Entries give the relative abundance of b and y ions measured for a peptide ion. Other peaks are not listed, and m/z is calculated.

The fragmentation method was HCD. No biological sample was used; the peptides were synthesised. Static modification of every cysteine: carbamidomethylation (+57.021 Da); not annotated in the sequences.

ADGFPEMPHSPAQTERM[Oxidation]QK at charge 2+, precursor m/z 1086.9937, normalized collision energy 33
147.113 138 y1
244.093 186 b3
707.350 349 y5
808.398 228 y6
949.912 142 b17^2
1237.531 392 b12
1365.589 463 b13
1466.637 999 b14

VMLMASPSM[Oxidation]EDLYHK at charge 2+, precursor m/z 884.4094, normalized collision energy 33
147.113 971 y1
231.116 999 b2
284.172 250 y2
344.200 858 b3
447.235 249 y3
560.319 256 y4
675.346 175 y5
1135.509 316 y9
1222.541 298 y10

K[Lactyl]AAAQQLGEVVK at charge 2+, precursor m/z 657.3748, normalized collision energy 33
147.113 192 y1
246.181 182 y2
272.160 516 b2
343.198 819 b3
345.250 95 y3
414.235 125 b4
420.732 18 b8^2
474.292 55 y4
531.314 331 y5
542.293 42 b5
644.398 221 y6
772.456 193 y7
783.436 26 b7
900.515 245 y8
969.500 43 b9
971.552 555 y9
1042.589 999 y10
1068.568 108 b10
1113.626 334 y11

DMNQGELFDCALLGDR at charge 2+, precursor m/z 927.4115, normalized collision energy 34
175.119 813 y1
247.075 265 b2
290.146 66 y2
347.167 526 y3
361.118 185 b3
460.251 358 y4
489.176 69 b4
546.198 46 b5
573.336 214 y5
644.373 128 y6
675.240 44 b6
804.403 836 y7
919.430 660 y8
1066.499 999 y9
1179.583 804 y10
1308.625 241 y11
1365.647 906 y12
1493.705 131 y13

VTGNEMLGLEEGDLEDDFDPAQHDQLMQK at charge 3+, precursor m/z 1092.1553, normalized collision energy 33
147.113 145 y1
201.123 333 b2
258.145 262 b3
275.171 164 y2
406.212 175 y3
501.230 229 b5
598.298 222 y10^2
762.381 143 y6
844.373 139 y14^2
899.440 410 y7
1051.460 220 y18^2
1098.536 196 y9
1195.589 999 y10
1310.616 166 y11
1572.711 148 y13

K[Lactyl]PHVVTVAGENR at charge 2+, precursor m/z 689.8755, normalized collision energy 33
175.119 69 y1
289.162 156 y2
298.176 170 b2
435.235 188 b3
475.226 72 y4
534.303 116 b4
541.291 568 y10^2
546.263 127 y5
589.817 135 y11^2
633.372 36 b5
645.331 99 y6
746.379 409 y7
833.488 15 b7
845.448 999 y8
904.525 13 b8
944.516 481 y9
1081.575 325 y10
1090.589 10 b10
1178.628 49 y11

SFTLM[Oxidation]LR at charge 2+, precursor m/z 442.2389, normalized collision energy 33
175.119 999 y1
235.108 160 b2
288.203 171 y2
435.238 236 y3
548.323 214 y4
649.370 559 y5